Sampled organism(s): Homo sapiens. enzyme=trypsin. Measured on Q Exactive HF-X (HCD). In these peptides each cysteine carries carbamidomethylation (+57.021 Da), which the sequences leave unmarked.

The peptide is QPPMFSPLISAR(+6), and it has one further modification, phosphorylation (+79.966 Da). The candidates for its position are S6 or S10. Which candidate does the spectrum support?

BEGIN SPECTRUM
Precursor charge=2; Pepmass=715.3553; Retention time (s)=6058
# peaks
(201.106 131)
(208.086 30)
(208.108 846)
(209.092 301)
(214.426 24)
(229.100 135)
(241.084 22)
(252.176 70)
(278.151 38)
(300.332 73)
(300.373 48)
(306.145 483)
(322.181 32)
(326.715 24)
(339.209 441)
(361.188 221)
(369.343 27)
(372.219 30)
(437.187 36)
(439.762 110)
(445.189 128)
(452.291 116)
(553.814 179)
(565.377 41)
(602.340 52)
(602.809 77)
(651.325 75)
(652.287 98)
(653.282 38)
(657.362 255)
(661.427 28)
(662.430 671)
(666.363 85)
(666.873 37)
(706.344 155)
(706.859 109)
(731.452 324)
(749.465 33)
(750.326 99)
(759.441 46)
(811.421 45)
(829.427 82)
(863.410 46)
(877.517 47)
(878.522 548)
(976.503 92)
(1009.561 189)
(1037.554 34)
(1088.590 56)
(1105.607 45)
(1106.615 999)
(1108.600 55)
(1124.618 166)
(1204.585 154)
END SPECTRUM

The peptide is QPPMFS(ph)PLISAR(+6); the site is S6. There is a fit between y_3 at 339.209, y_4 at 452.291 and y_6 at 662.430 and S6, and none between y_3 at 339.209, y_4 at 452.291 and y_6 at 662.430 and S10.

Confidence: near certain, 99%
Peak annotations: 201.106 internal PM-CO; 208.108 b_2-H2O; 209.092 b_2-NH3; 229.100 internal PM; 252.176 y_2; 306.145 b_3-NH3; 322.181 y_3-NH3; 339.209 y_3; 437.187 b_4-NH3; 439.762 y_8-H3PO4^2; 452.291 y_4; 553.814 y_10-H3PO4^2; 565.377 y_5; 602.340 y_11-H3PO4^2; 651.325 y_11^2; 662.430 y_6; 666.363 parent-H3PO4^2; 706.344 parent-H2O^2; 731.452 y_7-H3PO4; 811.421 y_7-H2O; 829.427 y_7; 878.522 y_8-H3PO4; 976.503 y_8; 1009.561 y_9-H3PO4; 1106.615 y_10-H3PO4; 1204.585 y_10